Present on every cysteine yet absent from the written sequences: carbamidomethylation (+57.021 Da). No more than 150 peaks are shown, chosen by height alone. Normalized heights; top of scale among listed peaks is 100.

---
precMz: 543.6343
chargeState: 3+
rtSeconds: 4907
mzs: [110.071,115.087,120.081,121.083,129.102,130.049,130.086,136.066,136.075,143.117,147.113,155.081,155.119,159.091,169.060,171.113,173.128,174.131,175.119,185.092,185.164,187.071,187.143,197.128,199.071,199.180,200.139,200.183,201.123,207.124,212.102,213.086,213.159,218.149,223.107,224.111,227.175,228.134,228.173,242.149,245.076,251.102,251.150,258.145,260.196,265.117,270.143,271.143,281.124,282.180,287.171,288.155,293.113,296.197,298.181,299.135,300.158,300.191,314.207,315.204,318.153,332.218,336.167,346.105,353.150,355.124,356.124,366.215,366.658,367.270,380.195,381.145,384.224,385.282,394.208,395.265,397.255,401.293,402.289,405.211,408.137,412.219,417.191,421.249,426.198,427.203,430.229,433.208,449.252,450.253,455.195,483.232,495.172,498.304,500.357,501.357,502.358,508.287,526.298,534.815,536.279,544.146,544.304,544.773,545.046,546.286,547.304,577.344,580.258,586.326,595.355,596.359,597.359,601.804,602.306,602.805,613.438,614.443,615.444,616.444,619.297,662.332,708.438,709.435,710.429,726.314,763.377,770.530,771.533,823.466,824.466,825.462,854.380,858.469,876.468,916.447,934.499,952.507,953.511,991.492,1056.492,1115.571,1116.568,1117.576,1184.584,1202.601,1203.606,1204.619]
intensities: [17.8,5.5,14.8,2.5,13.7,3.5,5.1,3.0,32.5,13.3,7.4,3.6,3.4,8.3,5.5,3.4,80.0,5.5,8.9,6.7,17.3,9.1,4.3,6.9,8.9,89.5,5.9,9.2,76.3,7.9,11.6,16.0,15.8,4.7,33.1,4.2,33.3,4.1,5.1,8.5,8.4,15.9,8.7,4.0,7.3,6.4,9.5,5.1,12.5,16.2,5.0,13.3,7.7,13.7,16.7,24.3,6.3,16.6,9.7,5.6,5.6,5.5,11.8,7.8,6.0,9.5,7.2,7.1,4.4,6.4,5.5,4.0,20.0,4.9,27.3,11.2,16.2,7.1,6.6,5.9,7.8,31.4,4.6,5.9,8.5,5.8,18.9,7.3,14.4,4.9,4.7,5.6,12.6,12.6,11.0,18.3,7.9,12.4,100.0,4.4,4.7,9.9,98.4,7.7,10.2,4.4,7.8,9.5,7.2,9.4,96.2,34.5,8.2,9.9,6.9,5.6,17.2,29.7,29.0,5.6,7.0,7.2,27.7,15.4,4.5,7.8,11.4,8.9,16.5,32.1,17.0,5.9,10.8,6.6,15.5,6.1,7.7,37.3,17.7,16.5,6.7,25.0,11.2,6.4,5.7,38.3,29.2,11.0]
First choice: ILSLSYEDLPTHLK
Posterior probability: 0.99
Close rivals: none in contention
Mods: none
Calculated mass: 1627.8821 Da
Error: -0.6 ppm
Backbone bonds with an ion: 12 of 13
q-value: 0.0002
Measured neutral mass: 1627.881 Da
Order not fixed by the main ion series: none
Ion assignments:
y1: 147.113
y2: 260.196
y3: 397.255
y4: 498.304
y5: 595.355
y5++: 298.181
y6: 708.438
y7: 823.466
y8: 952.507
y9: 1115.571
y10: 1202.601
y10++: 601.804
b2: 227.175
b3: 314.207
y1-H2O: 129.102
y1-NH3: 130.086
y5-H2O: 577.344
y8-H2O: 934.499
y10-H2O: 1184.584
b3-H2O: 296.197
a2: 199.180
int(SLS-H2O): 270.143
int(SLS): 288.155
int(PTH-H2O): 318.153
int(PTH): 336.167
int(YED): 408.137
int(LPTH): 449.252
int(SYED): 495.172
immonium H: 110.071
immonium Y: 136.075
a2 isotope: 200.183
int(LPTH) isotope: 450.253
y5 isotope: 596.359
y5 2nd isotope: 597.359
y10++ isotope: 602.306
y10++ 2nd isotope: 602.805
y6 isotope: 709.435
y7 isotope: 824.466
y7 2nd isotope: 825.462
y8 isotope: 953.511
y9 isotope: 1116.568
y9 2nd isotope: 1117.576
y10 isotope: 1203.606
y10 2nd isotope: 1204.619

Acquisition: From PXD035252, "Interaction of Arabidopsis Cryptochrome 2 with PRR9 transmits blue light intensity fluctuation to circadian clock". In terms of species, the sample is from Arabidopsis thaliana. The study asks how blue light intensity reaches the Arabidopsis circadian clock, showing that CRY2 binds the clock protein PRR9 and limits its phosphorylation. Immunoprecipitation-mass spectrometry of PRR9-GFP from blue-light-exposed transgenic seedlings, in biological replicates, was used to map in vivo PRR9 phosphorylation sites. Recorded for this sample: genotype: PRR9:PRR9-GFP transgenic; material: seedlings; treatment: blue light 40 µmol m-2 s-1; time: 5 h blue light from ZT0 (ZT5); medium: MS medium with 3% sucrose; extract: GFP-Trap immunoprecipitation of PRR9-GFP, on-bead trypsin digest. The sample was digested using trypsin. MS instrument: Orbitrap Fusion Lumos | fragmentation: HCD.